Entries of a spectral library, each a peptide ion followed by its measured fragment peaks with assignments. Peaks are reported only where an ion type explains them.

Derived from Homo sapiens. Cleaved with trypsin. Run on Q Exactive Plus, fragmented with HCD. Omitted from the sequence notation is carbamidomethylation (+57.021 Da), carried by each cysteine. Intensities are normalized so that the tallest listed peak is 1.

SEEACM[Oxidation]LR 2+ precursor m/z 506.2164
102.055;0.281 <imm. E>
112.087;0.088 <imm. R-NH3>
133.043;0.060 <imm. C(cam)>
158.092;0.076 <y1-NH3>
175.119;0.522 <y1>
189.087;1.000 <a2>
199.071;0.109 <b2-H2O>
217.082;0.654 <b2>
288.202;0.144 <y2>
298.138;0.067 <y4++>
328.112;0.040 <b3-H2O>
333.657;0.042 <y5++>
346.123;0.106 <b3>
371.241;0.076 <y3-CH4SO>
435.237;0.161 <y3>
531.271;0.284 <y4-CH4SO>
595.269;0.219 <y4>
602.307;0.446 <y5-CH4SO>
666.304;0.316 <y5>
731.349;0.762 <y6-CH4SO>
777.340;0.055 <y6-H2O>
795.346;0.330 <y6>
Probability correct: 99%